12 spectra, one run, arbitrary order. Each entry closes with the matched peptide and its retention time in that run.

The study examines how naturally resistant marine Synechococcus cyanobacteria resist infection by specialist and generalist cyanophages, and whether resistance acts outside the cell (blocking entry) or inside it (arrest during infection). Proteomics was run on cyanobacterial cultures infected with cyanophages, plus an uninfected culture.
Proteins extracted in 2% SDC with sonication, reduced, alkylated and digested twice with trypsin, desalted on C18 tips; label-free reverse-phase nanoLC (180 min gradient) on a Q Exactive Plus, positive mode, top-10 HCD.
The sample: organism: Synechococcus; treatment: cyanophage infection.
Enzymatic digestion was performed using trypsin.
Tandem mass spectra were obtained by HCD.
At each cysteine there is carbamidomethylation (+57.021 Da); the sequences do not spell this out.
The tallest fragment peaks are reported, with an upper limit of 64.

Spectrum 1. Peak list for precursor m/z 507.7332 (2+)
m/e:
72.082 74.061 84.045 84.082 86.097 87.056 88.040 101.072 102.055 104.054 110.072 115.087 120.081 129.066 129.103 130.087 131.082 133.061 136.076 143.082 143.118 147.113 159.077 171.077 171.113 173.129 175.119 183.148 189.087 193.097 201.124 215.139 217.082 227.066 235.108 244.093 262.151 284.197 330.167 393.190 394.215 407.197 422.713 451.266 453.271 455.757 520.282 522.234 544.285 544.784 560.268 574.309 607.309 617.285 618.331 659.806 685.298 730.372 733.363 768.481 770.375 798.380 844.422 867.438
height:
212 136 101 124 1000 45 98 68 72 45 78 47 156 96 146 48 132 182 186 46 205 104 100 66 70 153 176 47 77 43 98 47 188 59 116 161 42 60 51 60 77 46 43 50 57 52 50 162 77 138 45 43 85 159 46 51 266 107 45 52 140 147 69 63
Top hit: TDLYEMSR
Probability: 0.99
Lower-ranked matches: n/a
Assigned peaks:
175.119	y1
262.151	y2
393.190	y3
522.234	y4
685.298	y5
798.380	y6
217.082	b2
330.167	b3
74.061	a1
189.087	a2
84.045	immonium E-18
86.097	immonium L/I
88.040	immonium D
102.055	immonium E
104.054	immonium M
136.076	immonium Y
Elution time: 97.6 minutes

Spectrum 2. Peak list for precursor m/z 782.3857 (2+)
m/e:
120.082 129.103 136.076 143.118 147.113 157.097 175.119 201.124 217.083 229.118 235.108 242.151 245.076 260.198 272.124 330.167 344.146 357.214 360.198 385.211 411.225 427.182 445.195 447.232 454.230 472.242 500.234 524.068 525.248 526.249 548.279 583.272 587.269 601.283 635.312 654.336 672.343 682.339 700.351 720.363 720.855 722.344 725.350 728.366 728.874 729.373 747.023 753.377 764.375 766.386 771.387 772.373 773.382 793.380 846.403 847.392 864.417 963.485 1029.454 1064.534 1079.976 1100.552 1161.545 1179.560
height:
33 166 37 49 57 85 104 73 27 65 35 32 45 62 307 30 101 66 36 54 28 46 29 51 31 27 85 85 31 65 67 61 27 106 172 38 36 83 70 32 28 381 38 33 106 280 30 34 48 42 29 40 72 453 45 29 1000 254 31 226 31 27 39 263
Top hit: GVDLDTVAASSTSNAR
Probability: 0.99
Lower-ranked matches: n/a
Assigned peaks:
175.119	y1
360.198	y3
447.232	y4
548.279	y5
635.312	y6
722.344	y7
793.380	y8
864.417	y9
963.485	y10
1064.534	y11
1179.560	y12
157.097	b2
272.124	b3
385.211	b4
500.234	b5
601.283	b6
700.351	b7
771.387	b8
846.403	y9-18
847.392	y9-17
1161.545	y12-18
583.272	b6-18
682.339	b7-18
753.377	b8-18
129.103	a2
357.214	a4
472.242	a5
773.382	precursor-18^2
201.124	internal-TV
217.083	internal-DT
229.118	internal-DL
242.151	internal-VAA
330.167	internal-LDT
344.146	internal-DLD
445.195	internal-DLDT
Elution time: 111.6 minutes

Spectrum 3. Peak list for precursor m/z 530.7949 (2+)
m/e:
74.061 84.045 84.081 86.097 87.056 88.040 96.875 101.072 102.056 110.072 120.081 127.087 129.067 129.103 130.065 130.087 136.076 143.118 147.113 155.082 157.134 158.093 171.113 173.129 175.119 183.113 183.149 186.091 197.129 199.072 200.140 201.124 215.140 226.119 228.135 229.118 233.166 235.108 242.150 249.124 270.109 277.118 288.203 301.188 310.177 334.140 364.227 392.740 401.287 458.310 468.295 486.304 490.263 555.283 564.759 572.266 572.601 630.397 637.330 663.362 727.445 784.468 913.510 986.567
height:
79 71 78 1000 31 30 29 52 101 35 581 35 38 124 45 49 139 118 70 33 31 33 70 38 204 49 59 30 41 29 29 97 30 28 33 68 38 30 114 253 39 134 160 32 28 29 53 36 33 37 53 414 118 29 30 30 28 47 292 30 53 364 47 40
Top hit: FEGPTQLLR
Probability: 0.99
Lower-ranked matches: n/a
Assigned peaks:
175.119	y1
288.203	y2
401.287	y3
630.397	y5
727.445	y6
364.227	y6^2
784.468	y7
392.740	y7^2
913.510	y8
277.118	b2
334.140	b3
158.093	y1-17
249.124	a2
127.087	internal-GP-28
155.082	internal-GP
242.150	internal-QL
74.061	immonium T
84.045	immonium E-18
86.097	immonium L/I
101.072	immonium Q
102.056	immonium E
120.081	immonium F
Elution time: 138.2 minutes

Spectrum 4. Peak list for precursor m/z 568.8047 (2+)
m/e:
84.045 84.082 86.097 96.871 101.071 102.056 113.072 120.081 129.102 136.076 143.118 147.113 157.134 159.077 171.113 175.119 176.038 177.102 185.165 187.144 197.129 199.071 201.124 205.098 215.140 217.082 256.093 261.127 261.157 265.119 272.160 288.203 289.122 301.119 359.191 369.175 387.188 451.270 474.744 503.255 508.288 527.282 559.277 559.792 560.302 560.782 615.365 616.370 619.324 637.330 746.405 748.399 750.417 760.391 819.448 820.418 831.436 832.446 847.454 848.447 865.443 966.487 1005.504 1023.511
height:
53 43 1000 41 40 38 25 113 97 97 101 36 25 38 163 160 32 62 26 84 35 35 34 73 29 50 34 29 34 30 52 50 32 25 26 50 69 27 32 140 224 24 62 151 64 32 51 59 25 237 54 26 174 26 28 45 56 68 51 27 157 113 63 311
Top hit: IGTDLEGYIR
Probability: 0.99
Lower-ranked matches: n/a
Assigned peaks:
175.119	y1
288.203	y2
451.270	y3
508.288	y4
637.330	y5
750.417	y6
865.443	y7
966.487	y8
1023.511	y9
171.113	b2
272.160	b3
387.188	b4
619.324	y5-18
474.744	y8-18^2
1005.504	y9-18
503.255	y9-18^2
369.175	b4-18
143.118	a2
359.191	a4
559.792	precursor-18^2
159.077	internal-GT
199.071	internal-TD-18
217.082	internal-TD
84.045	immonium E-18
86.097	immonium L/I
102.056	immonium E
136.076	immonium Y
Elution time: 142.6 minutes

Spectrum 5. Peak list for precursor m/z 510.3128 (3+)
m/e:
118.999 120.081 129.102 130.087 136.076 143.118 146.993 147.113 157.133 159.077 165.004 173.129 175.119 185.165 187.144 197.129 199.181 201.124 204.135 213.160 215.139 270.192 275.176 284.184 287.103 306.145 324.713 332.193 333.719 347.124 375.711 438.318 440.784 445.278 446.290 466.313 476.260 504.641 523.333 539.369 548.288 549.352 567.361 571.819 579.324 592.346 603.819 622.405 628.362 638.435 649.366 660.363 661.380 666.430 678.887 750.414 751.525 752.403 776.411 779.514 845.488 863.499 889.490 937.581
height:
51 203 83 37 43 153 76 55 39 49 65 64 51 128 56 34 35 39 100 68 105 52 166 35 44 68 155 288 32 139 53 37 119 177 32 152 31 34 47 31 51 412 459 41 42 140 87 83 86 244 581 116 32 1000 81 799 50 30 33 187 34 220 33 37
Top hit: RLPVTVITGFLGAGK
Probability: 0.99
Lower-ranked matches: n/a
Assigned peaks:
147.113	y1
204.135	y2
332.193	y4
445.278	y5
592.346	y6
649.366	y7
750.414	y8
375.711	y8^2
863.499	y9
270.192	b2
466.313	b4
567.361	b5
284.184	b5^2
666.430	b6
333.719	b6^2
779.514	b7
440.784	b8^2
937.581	b9
129.102	y1-18
130.087	y1-17
845.488	y9-18
175.119	b3-18^2
549.352	b5-18
324.713	b6-18^2
438.318	a4
539.369	a5
638.435	a6
504.641	precursor-17^3
159.077	internal-TG
173.129	internal-VT-28
185.165	internal-VI-28
187.144	internal-IT-28
197.129	internal-PV
201.124	internal-VT
213.160	internal-VI
215.139	internal-IT
306.145	internal-TGF
120.081	immonium F
Elution time: 188.1 minutes

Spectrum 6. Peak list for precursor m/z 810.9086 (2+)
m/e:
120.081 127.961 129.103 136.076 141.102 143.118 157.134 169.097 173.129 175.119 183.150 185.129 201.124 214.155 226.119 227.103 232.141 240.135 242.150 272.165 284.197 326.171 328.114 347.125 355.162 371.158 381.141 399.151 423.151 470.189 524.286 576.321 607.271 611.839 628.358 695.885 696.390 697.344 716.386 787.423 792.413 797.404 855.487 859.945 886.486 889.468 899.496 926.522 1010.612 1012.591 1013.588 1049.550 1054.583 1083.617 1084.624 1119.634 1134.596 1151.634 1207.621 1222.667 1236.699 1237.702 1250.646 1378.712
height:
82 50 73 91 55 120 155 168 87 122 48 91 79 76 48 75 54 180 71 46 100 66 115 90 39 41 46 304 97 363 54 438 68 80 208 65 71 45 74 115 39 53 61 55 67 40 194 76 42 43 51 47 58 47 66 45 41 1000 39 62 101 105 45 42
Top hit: DDPAAPGAANLPWLGR
Probability: 0.99
Lower-ranked matches: n/a
Assigned peaks:
175.119	y1
232.141	y2
628.358	y5
855.487	y7
926.522	y8
1054.583	y10
1151.634	y11
576.321	y11^2
1222.667	y12
611.839	y12^2
695.885	y14^2
328.114	b3
399.151	b4
470.189	b5
381.141	b4-18
371.158	a4
141.102	internal-PA-28
169.097	internal-PA
226.119	internal-APG
240.135	internal-PAA
355.162	internal-DPAA
524.286	internal-PGAANL
696.390	y14^2 13C
Elution time: 178.8 minutes

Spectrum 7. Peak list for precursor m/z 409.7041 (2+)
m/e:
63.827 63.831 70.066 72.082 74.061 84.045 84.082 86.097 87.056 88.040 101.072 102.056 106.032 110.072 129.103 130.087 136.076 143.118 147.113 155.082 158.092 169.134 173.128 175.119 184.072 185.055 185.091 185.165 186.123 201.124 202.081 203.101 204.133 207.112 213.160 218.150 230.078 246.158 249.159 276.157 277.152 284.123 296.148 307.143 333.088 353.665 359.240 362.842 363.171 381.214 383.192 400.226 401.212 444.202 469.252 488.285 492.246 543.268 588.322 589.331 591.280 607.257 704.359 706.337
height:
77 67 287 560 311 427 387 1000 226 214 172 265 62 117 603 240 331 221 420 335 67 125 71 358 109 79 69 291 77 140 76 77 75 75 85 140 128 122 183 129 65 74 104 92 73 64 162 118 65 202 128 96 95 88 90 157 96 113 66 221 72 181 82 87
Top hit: NDTEIAR
Probability: 0.99
Lower-ranked matches: n/a
Assigned peaks:
175.119	y1
246.158	y2
359.240	y3
488.285	y4
589.331	y5
704.359	y6
230.078	b2
158.092	y1-17
87.056	a1
202.081	a2
74.061	immonium T
84.045	immonium E-18
86.097	immonium L/I
88.040	immonium D
102.056	immonium E
Elution time: 48.1 minutes

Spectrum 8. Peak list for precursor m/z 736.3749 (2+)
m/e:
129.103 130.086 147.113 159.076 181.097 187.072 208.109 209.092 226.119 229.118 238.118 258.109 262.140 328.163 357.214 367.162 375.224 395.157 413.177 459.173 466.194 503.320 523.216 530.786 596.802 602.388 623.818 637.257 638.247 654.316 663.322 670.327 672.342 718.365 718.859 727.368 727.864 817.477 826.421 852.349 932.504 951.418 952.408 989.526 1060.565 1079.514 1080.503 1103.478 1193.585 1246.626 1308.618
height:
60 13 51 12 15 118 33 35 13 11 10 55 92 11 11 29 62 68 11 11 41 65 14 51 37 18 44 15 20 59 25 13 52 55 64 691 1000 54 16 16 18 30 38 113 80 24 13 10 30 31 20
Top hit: QPGEAGDSQVKIDK
Probability: 0.99
Lower-ranked matches: n/a
Assigned peaks:
147.113	y1
262.140	y2
375.224	y3
503.320	y4
602.388	y5
817.477	y7
932.504	y8
989.526	y9
1060.565	y10
530.786	y10^2
1246.626	y12
623.818	y12^2
672.342	y13^2
226.119	b2
663.322	b13^2
129.103	y1-18
130.086	y1-17
357.214	y3-18
208.109	b2-18
209.092	b2-17
395.157	b4-17
466.194	b5-17
523.216	b6-17
637.257	b7-18
638.247	b7-17
852.349	b9-18
951.418	b10-18
952.408	b10-17
1079.514	b11-18
1080.503	b11-17
1193.585	b12-17
596.802	b12-18^2
1308.618	b13-17
654.316	b13-18^2
727.368	precursor-18^2
727.864	precursor-17^2
159.076	internal-GE-28
187.072	internal-GE
229.118	internal-ID
258.109	internal-GEA
Elution time: 58.7 minutes

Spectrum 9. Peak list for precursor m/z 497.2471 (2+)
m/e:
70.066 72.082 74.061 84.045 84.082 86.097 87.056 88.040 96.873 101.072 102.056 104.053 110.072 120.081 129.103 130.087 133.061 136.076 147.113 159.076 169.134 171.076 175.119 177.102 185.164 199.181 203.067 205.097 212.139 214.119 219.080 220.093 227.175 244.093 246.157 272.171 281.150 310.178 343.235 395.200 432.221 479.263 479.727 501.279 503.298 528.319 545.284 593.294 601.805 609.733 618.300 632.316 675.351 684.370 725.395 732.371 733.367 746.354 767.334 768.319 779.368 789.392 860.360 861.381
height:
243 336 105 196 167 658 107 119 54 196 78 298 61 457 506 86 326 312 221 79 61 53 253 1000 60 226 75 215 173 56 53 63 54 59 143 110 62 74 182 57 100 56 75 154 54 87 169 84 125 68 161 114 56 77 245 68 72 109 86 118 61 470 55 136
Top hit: GFGGM[Oxidation]ANPVK
Probability: 0.99
Lower-ranked matches: n/a
Assigned peaks:
147.113	y1
343.235	y3
528.319	y5
675.351	y6
732.371	y7
789.392	y8
395.200	y8^2
205.097	b2
129.103	y1-18
130.087	y1-17
725.395	y8-64
177.102	a2
70.066	immonium P
72.082	immonium V
84.082	immonium K-17
87.056	immonium N
104.053	immonium M
120.081	immonium F
Apparently also in the isolation window: MDQWQER/2 at m/z 496.72, with y1 175.119, y3 432.221, y4 618.300, y5 746.354, y6 861.381
Elution time: 70.5 minutes

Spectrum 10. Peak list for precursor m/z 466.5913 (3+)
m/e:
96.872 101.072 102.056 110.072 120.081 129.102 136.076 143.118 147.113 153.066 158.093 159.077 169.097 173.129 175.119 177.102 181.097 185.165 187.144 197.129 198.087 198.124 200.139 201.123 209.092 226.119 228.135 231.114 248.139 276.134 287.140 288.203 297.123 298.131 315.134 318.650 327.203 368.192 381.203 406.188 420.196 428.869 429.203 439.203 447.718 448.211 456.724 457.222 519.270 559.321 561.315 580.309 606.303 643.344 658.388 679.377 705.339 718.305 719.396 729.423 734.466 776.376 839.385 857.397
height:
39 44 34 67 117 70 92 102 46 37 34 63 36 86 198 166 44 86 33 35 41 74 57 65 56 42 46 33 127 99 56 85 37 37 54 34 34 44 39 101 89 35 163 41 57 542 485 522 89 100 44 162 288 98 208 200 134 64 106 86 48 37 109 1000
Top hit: KPDPAAVLSLCAR
Probability: 0.99
Lower-ranked matches: n/a
Assigned peaks:
175.119	y1
406.188	y3
519.270	y4
606.303	y5
580.309	b6
679.377	b7
158.093	y1-17
Elution time: 127.8 minutes

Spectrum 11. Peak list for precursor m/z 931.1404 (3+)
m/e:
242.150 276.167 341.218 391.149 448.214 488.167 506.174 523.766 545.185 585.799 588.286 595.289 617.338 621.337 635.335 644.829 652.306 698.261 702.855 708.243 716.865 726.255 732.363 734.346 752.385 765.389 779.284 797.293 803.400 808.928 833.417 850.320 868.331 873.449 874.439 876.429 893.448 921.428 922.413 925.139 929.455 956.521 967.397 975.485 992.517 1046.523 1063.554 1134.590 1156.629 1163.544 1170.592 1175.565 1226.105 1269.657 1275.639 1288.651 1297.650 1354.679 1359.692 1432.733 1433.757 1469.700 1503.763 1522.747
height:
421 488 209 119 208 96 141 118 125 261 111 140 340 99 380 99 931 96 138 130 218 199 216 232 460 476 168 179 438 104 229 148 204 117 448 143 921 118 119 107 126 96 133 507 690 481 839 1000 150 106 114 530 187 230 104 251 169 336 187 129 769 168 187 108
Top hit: IQVPFRDGEQVYAIEATAADGEQKR
Probability: 0.99
Lower-ranked matches: n/a
Assigned peaks:
617.338	y5
732.363	y6
803.400	y7
874.439	y8
975.485	y9
1046.523	y10
523.766	y10^2
1175.565	y11
588.286	y11^2
1288.651	y12
644.829	y12^2
1359.692	y13
1522.747	y14
1226.105	y22^2
1275.639	y23^2
242.150	b2
341.218	b3
1170.592	b10
585.799	b10^2
1269.657	b11
635.335	b11^2
1432.733	b12
716.865	b12^2
1503.763	b13
752.385	b13^2
808.928	b14^2
873.449	b15^2
925.139	precursor-18^3
Apparently also in the isolation window: SSDTDGYAAVQIGFGDTR/2 at m/z 930.42, with y2 276.167, b4 391.149, y4 448.214, b5 506.174, y6 652.306, b7 726.255, y7 765.389, b8 797.293, b9 868.331, y8 893.448, b10 967.397, y9 992.517, y10 1063.554, y11 1134.590, y12 1297.650, y13 1354.679, y14 1469.700
Elution time: 159.1 minutes

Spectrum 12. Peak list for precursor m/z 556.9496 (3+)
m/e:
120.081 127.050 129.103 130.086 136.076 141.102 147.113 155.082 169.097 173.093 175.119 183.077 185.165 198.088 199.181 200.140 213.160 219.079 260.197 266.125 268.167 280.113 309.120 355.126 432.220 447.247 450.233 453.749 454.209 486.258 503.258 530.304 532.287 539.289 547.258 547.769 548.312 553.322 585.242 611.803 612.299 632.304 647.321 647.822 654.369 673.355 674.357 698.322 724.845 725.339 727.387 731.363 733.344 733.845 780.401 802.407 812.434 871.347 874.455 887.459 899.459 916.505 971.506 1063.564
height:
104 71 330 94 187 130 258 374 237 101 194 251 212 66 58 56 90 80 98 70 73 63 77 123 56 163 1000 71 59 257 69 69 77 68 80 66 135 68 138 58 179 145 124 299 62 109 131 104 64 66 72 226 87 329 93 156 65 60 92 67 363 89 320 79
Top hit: HQSTMIPGYTHLQR
Probability: 0.99
Lower-ranked matches: n/a
Assigned peaks:
175.119	y1
553.322	y4
654.369	y5
874.455	y7
971.506	y8
486.258	y8^2
266.125	b2
454.209	b4
585.242	b5
136.076	immonium Y
Elution time: 95.2 minutes